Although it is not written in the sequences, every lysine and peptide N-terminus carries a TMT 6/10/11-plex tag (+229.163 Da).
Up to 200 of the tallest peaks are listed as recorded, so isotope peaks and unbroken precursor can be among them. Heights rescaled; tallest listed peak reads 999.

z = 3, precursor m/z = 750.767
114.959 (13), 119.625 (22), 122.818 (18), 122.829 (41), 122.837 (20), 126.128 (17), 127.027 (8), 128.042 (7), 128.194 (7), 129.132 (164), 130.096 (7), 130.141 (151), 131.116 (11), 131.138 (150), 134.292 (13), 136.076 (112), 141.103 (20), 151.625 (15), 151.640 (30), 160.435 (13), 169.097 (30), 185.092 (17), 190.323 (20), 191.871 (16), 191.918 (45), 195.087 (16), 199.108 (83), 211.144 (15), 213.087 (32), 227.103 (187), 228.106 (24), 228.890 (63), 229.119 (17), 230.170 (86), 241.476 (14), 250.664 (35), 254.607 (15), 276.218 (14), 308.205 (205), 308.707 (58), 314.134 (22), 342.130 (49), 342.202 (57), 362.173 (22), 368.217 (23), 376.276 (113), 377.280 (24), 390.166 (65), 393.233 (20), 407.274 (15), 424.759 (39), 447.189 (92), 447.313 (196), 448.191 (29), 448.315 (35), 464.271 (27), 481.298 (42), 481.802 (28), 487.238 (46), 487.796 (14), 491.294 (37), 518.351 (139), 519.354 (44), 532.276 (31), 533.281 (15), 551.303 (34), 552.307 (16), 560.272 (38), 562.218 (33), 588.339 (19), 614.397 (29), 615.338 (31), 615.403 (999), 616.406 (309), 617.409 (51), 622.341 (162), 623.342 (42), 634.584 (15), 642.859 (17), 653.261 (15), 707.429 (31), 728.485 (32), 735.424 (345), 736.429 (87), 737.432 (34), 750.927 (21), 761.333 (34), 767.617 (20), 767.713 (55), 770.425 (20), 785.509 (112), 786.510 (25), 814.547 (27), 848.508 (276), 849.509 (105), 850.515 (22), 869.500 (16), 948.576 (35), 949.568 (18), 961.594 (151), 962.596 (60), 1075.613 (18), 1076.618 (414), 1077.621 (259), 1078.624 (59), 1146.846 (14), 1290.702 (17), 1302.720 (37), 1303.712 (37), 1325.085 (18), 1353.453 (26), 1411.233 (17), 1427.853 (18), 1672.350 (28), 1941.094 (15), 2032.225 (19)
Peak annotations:
y1 +K 376.276
y2 +A 447.313
y3 +A 518.351
y4 +P 615.403
y4++ 308.205
y5 +L 728.485
y6 +G 785.509
y7 +Y 948.576
b1 +Y 393.233
b2 +A 464.271
b3 +S 551.303
b4 +A 622.341
b5 +I 735.424
b6 +L 848.508
b7 +L 961.594
b8 +D 1076.618
b10 +PE 1302.720
a5 707.429
internal-PA-CO 141.103
internal-PA 169.097
internal-DP-CO 185.092
internal-PE-CO 199.108
internal-LP 211.144
internal-DP 213.087
internal-PE 227.103
internal-LD 229.119
internal-DPE 342.130
internal-LLD 342.202
internal-PEY 390.166
internal-PEYG 447.189
internal-PEYGL 560.272
Y immonium 136.076
cleaved tag 230.170
reporter ion 126.128
reporter ion 129.132
reporter ion 130.141
reporter ion 131.138
internal-PE iso1 228.106
y4++ iso1 308.707
y1 iso1 377.280
internal-PEYG iso1 448.191
y2 iso1 448.315
y3 iso1 519.354
b3 iso1 552.307
y4 iso1 616.406
y4 iso2 617.409
b4 iso1 623.342
b5 iso1 736.429
b5 iso2 737.432
y6 iso1 786.510
b6 iso1 849.509
b6 iso2 850.515
b7 iso1 962.596
b8 iso1 1077.621
b8 iso2 1078.624
b10 iso1 1303.712
Candidate: YASAILLDPEYGLPAAK, confident, 99%
PTMs: only the fixed ones | Bonds covered: 15 of 16 | Protein: Tagatose 1,6-diphosphate aldolase (lacD, A0A0E3CNA6) | Location: 65-81 | Neutral mass: 2249.279 Da | Order not shown by the fragments: P9-E10

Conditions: Biological source: Lacticaseibacillus rhamnosus. The protease used was trypsin. The fragments were produced by HCD.